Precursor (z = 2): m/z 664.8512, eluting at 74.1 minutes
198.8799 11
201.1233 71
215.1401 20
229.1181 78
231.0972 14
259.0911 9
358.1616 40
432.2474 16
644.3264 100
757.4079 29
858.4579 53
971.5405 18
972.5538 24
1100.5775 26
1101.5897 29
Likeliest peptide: VEELTLPDGVEK (prob. 99%)
Modified residues: none
Molecular formula: C58H97N13O22
Monoisotopic mass: 1327.6871 Da
Mass error: +0.6 ppm
Cleavages seen: 6 of 11
Organism: Hypsibius exemplaris
Fragment annotation:
* 644.33 = y6
* 229.12 = b2
* 201.12 = a2
* 858.46 = y8
* 358.16 = b3
* 1101.59 = y10 isotope
* 757.41 = y7
* 1100.58 = y10
* 215.14 = internal-LT
* 971.54 = y9
* 432.25 = y4
* 231.10 = internal-EE-CO
* 259.09 = internal-EE

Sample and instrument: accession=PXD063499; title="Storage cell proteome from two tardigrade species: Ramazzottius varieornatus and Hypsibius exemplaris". The study's record names Ramazzottius varieornatus and Hypsibius exemplaris. Sample details: material: storage cells; treatment: starved 48 h. Protease used: trypsin. Data were collected with HCD fragmentation on Orbitrap Exploris 480.